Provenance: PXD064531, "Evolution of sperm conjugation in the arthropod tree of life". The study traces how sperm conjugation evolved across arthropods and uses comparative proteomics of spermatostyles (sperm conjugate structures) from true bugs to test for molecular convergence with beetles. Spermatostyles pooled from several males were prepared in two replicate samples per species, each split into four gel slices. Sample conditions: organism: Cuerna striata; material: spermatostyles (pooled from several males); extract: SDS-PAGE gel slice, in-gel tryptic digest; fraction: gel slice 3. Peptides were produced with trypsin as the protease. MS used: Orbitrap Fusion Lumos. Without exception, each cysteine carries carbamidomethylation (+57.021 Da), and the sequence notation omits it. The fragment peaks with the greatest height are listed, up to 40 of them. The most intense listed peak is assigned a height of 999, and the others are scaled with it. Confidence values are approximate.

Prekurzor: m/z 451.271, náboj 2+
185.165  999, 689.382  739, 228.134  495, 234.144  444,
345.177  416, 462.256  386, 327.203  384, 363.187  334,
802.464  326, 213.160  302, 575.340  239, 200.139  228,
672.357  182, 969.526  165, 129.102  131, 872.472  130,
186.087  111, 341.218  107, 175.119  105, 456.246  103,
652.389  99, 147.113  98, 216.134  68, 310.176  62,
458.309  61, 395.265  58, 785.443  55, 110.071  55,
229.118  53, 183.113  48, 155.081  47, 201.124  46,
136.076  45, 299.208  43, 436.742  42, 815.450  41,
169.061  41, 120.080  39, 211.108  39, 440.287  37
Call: VLNLVESK 0.99
Mods: none
Molecular formula: C40H72N10O13
Calculated monoisotopic mass: 900.5280 Da
Cleavages seen: 7 of 7
Protein match: Enoyl-[acyl-carrier-protein] reductase, mitochondrial (g.20942, A0A1B6EQ08)
Precursor neutral mass: 900.527 Da
Order taken from the database: none
Explained peaks:
185.165  999 a2, 689.382  739 y6, 228.134  495 LN internal, 234.144  444 y2,
345.177  416 y3-H2O, 462.256  386 y4, 327.203  384 b3, 363.187  334 y3,
802.464  326 y7, 213.160  302 b2, 575.340  239 y5, 200.139  228 LN-CO internal,
672.357  182 y6-NH3, 969.526  165 none, 129.102  131 y1-H2O, 872.472  130 none,
186.087  111 none, 341.218  107 LNL internal, 175.119  105 none, 456.246  103 NLVE internal,
652.389  99 none, 147.113  98 y1, 216.134  68 y2-H2O, 310.176  62 b3-NH3,
458.309  61 none, 395.265  58 none, 785.443  55 y7-NH3, 110.071  55 none,
229.118  53 VE internal, 183.113  48 none, 155.081  47 none, 201.124  46 VE-CO internal,
136.076  45 none, 299.208  43 a3, 436.742  42 none, 815.450  41 none,
169.061  41 none, 120.080  39 none, 211.108  39 VE-H2O internal, 440.287  37 b4